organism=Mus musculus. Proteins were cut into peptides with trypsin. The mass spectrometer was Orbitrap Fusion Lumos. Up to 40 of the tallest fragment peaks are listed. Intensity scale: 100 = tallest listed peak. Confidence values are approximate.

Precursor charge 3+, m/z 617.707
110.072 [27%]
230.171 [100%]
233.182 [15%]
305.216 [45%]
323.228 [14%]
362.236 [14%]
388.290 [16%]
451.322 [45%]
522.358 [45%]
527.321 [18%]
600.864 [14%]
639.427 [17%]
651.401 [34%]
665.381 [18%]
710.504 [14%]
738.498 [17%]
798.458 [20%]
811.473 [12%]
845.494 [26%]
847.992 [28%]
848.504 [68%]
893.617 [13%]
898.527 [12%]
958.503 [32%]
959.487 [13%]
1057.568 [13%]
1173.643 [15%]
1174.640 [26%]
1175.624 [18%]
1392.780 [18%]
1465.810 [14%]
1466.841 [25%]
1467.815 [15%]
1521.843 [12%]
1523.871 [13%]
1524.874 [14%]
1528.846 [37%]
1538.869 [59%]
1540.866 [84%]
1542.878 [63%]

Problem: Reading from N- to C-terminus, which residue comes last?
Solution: Lysine, K.

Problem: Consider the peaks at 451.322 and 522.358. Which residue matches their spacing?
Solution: Difference 71.036, in line with alanine (A) (residue mass 71.037).

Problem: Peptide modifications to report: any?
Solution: Yes. To report: a TMTpro tag on the N-terminus, a TMTpro tag on K2, carbamidomethylation on C4 and a TMTpro tag on K8.

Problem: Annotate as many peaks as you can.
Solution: 451.322 [y1 +K[TMTpro]] | 522.358 [y2 +A] | 651.401 [y3 +E] | 958.503 [y5 +C[Carbamidomethyl]F] | 1057.568 [y6 +V] | 362.236 [b1 +[TMTpro]-G] | 893.617 [b3 +K[TMTpro]V] | 527.321 [b4 2+ +C[Carbamidomethyl]] | 600.864 [b5 2+ +F] | 665.381 [b6 2+ +E] | 305.216 [cleaved tag]

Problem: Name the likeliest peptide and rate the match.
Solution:
#1 [TMTpro]-GK[TMTpro]VC[Carbamidomethyl]FEAK[TMTpro] 99%